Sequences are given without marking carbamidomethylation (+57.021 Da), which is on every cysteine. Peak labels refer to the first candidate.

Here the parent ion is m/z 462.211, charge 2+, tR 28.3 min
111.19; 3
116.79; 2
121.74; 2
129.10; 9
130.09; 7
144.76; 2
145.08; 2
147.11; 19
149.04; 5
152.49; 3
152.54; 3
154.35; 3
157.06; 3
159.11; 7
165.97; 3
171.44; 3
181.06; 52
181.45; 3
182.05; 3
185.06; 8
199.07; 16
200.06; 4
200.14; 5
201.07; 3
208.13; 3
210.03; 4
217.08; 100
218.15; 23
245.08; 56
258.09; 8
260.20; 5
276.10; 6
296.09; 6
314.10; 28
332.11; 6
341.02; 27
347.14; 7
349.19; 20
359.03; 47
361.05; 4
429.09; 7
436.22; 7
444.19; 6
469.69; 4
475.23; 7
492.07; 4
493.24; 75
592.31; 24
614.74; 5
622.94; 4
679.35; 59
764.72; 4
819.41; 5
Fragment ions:
y1-18: 129.10
y1-17: 130.09
y1: 147.11
y2-18: 200.14
a2: 217.08
y2: 218.15
b2: 245.08
GSM-18 internal: 258.09
GSM internal: 276.10
b3-18: 314.10
b3: 332.11
GSMA internal: 347.14
y3: 349.19
y4: 436.22
y5-18: 475.23
y5: 493.24
y6: 592.31
y7: 679.35
Interpretation: DESVGSMAK (99%)
Mods: none
Calculated mass: 922.4066 Da
Explained intensity: 64%
Protein match: Fructose-bisphosphate aldolase C (ALDOC, P09972)
Observed mass: 922.407 Da
Order not shown by the fragments: D1-E2

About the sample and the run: organism=Homo sapiens. Spectra were acquired by HCD fragmentation.